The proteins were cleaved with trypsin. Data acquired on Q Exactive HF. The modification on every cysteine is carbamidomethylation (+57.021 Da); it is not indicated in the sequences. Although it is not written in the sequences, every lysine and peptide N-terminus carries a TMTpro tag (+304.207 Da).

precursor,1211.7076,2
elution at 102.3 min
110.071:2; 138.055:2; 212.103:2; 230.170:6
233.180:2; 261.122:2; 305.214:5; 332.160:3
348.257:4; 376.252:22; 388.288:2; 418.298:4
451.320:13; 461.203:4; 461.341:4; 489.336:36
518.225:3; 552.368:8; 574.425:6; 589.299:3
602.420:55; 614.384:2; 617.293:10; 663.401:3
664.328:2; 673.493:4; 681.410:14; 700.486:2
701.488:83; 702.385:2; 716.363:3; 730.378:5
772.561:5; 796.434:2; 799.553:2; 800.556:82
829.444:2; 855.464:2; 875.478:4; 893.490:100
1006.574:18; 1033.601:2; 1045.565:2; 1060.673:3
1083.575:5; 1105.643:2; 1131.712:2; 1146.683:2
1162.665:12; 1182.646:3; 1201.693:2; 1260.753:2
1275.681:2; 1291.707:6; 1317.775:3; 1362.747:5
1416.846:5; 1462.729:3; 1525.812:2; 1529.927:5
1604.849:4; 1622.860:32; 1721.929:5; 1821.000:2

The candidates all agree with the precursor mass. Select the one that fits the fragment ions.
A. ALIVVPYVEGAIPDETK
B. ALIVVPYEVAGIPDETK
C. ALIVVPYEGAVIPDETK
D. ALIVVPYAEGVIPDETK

Final answer: D, ALIVVPYAEGVIPDETK.

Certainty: 99%
Ions assigned:
- int. PY, 261.122
- whole tag, 305.214
- int. PYA, 332.160
- a(1), 348.257
- b(1), 376.252
- y(1), 451.320
- int. PYAE, 461.203
- a(2), 461.341
- b(2), 489.336
- int. PYAEG, 518.225
- y(2), 552.368
- a(3), 574.425
- b(3), 602.420
- int. PYAEGV, 617.293
- y(3)-H2O, 663.401
- a(4), 673.493
- y(3), 681.410
- b(4), 701.488
- a(5), 772.561
- y(4), 796.434
- b(5), 800.556
- y(5)-H2O, 875.478
- y(5), 893.490
- y(6), 1006.574
- b(7), 1060.673
- y(7), 1105.643
- b(8), 1131.712
- y(8), 1162.665
- b(9), 1260.753
- y(9), 1291.707
- b(10), 1317.775
- y(10), 1362.747
- b(11), 1416.846
- y(11), 1525.812
- b(12), 1529.927
- y(12)-H2O, 1604.849
- y(12), 1622.860
- y(13), 1721.929
- y(14), 1821.000